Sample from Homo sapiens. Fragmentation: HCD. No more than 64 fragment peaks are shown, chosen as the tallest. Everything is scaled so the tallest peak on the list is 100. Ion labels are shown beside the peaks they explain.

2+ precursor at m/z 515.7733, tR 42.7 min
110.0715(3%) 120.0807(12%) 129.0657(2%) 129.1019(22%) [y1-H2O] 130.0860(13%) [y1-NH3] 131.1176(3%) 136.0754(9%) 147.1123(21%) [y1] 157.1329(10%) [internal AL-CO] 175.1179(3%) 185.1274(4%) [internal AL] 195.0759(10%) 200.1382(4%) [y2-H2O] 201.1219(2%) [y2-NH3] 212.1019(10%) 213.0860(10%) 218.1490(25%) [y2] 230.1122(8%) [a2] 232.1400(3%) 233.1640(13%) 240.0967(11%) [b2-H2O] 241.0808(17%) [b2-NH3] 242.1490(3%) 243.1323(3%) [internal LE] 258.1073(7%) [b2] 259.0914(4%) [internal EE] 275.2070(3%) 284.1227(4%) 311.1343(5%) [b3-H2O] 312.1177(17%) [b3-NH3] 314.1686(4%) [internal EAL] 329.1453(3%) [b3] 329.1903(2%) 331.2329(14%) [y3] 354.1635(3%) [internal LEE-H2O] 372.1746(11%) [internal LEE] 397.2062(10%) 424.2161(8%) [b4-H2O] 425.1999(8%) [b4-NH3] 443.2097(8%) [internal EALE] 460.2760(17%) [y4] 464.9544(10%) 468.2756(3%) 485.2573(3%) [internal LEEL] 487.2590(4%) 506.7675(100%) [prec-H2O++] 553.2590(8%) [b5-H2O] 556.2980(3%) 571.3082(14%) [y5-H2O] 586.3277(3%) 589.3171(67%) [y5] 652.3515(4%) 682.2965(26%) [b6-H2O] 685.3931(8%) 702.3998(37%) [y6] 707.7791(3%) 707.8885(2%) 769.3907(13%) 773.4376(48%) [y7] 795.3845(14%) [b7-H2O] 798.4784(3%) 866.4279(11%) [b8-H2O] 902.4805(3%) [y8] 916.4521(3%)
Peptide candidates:
#1 QEALEELAK (99%)
Monoisotopic mass: 1029.5342 Da; Bond coverage: 8 of 8; Protein: Tubulin polymerization-promoting protein (TPPP, O94811); Position in protein: 117-125; Neutral mass: 1029.532 Da; Residues whose order the peaks leave open: none